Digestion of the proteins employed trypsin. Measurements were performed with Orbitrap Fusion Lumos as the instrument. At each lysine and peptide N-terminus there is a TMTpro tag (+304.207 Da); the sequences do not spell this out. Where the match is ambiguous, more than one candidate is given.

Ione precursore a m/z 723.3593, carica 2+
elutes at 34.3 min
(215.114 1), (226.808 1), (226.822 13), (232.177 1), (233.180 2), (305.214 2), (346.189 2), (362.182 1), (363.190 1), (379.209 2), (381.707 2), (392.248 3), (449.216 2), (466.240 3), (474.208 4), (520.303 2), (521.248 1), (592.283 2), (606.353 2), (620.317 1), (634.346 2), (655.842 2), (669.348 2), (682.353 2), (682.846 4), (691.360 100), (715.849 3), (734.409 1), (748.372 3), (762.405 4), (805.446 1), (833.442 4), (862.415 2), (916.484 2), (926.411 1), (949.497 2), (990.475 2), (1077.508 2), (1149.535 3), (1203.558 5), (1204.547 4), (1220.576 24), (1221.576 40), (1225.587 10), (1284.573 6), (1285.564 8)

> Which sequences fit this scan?
SQNGAAM[+15.9949]SFGR
Match probability: 0.99

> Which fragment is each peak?
| m/z | ion |
|---|---|
| 379.209 | y3 |
| 466.240 | y4 |
| 926.411 | y9 |
| 392.248 | b1 |
| 520.303 | b2 |
| 634.346 | b3 |
| 762.405 | b5 |
| 833.442 | b6 |
| 215.114 | y2-NH3 |
| 362.182 | y3-NH3 |
| 449.216 | y4-NH3 |
| 620.317 | y6-CH4SO |
| 748.372 | y8-CH4SO |
| 862.415 | y9-CH4SO |
| 990.475 | y10-CH4SO |
| 916.484 | b7-CH4SO |
| 606.353 | a3 |
| 734.409 | a5 |
| 805.446 | a6 |
| 691.360 | p-CH4SO++ |
| 305.214 | tag ion |